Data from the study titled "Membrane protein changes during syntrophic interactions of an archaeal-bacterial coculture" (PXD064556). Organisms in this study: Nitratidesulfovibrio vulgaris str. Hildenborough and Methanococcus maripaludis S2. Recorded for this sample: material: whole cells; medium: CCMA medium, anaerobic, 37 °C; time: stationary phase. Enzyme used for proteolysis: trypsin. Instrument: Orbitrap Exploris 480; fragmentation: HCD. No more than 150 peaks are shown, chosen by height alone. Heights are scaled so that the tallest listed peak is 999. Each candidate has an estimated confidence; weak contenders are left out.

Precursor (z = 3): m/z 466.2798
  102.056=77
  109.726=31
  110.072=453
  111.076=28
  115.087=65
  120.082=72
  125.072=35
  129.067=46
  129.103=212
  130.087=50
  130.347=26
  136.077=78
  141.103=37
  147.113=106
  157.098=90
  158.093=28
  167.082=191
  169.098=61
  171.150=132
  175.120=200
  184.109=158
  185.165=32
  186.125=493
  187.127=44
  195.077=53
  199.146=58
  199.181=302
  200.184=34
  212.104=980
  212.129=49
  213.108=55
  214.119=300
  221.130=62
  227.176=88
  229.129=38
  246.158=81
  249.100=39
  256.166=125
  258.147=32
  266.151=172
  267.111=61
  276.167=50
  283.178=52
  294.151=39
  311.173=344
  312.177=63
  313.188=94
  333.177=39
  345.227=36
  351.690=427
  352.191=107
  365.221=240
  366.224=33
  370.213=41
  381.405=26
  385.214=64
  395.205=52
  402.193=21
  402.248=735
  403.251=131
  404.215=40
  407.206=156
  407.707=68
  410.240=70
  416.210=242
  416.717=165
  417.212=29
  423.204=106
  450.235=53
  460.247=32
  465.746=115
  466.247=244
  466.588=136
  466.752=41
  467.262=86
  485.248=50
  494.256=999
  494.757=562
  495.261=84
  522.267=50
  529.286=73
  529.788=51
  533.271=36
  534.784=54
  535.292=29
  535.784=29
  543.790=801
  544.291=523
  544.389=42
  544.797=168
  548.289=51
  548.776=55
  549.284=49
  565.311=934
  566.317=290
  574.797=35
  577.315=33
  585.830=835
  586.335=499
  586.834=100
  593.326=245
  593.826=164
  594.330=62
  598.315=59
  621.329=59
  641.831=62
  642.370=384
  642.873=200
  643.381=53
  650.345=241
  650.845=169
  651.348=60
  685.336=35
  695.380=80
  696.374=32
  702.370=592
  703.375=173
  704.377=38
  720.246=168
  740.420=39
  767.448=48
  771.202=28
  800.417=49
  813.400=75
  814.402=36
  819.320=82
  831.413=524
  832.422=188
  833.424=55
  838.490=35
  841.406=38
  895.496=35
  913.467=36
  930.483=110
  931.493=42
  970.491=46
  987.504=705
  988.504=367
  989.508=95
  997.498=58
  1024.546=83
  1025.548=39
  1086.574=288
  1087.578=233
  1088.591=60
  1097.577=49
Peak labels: 147.113 = y1, 333.177 = y3, 404.215 = y4, 800.417 = y8, 529.286 = y10(2+), 585.830 = y11(2+), 642.370 = y12(2+), 227.176 = b2, 129.103 = y1-H2O, 130.087 = y1-NH3, 258.147 = y2-H2O, 577.315 = y11-NH3(2+), 199.181 = a2, 102.056 = imm. E, 200.184 = a2 M+1, 529.788 = y10(2+) M+1, 586.335 = y11(2+) M+1, 586.834 = y11(2+) M+2, 642.873 = y12(2+) M+1
Peptide call: IILTRPAVEAGEK
How sure: probable, 90%
Molecular formula: C62H109N17O19; Monoisotopic mass: 1395.8086 Da; Mass error: +6.4 ppm; Protein match: PhoH-like protein (DVU_1881, Q72AV9); Protein's organism: Nitratidesulfovibrio vulgaris; Order taken from the database: T4-R5, P6-E9, G11-E12